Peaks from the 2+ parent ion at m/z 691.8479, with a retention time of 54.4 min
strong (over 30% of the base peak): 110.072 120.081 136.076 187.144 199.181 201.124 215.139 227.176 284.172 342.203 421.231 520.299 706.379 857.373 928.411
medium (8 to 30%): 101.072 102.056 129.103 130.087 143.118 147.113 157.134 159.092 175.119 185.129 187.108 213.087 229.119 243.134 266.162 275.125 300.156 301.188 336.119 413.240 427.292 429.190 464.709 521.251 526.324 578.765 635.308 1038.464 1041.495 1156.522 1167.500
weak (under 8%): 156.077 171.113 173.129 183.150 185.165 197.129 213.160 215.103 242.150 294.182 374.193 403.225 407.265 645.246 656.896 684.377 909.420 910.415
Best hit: ILDIAC[Trioxidation]WVHHK
Posterior probability: 90%
Alternatives: none
Modifications: trioxidation on C6
Bond coverage: 10 of 10
Organism: Mus musculus
Matched peaks: {"421.231": "y3+", "199.181": "a2+", "342.203": "b3+", "520.299": "y4+", "706.379": "y5+", "928.411": "y7+", "110.072": "immonium H", "284.172": "y2+", "201.124": "internal-LD-CO", "857.373": "y6+", "227.176": "b2+", "129.103": "y1-H2O+", "147.113": "y1+", "1156.522": "y9+", "229.119": "internal-LD", "275.125": "internal-HH", "464.709": "y7++", "578.765": "y9++", "130.087": "y1-NH3+", "413.240": "internal-LDIA", "266.162": "y2-H2O+", "300.156": "internal-DIA", "635.308": "y10++", "159.092": "immonium W", "429.190": "y6++", "1041.495": "y8+", "157.134": "internal-IA-CO", "521.251": "y8++", "526.324": "b5+", "185.129": "internal-IA", "374.193": "internal-VHH"}

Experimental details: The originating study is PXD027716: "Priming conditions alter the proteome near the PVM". In terms of species, the sample is from Mus musculus. Recorded for this sample: strain: T. gondii ME49 expressing GFP and luciferase; material: bone marrow-derived dendritic cells; treatment: Toxoplasma gondii infection; time: 2 h post-infection. The enzyme used for digestion was trypsin. Data were collected with HCD fragmentation on Q Exactive HF.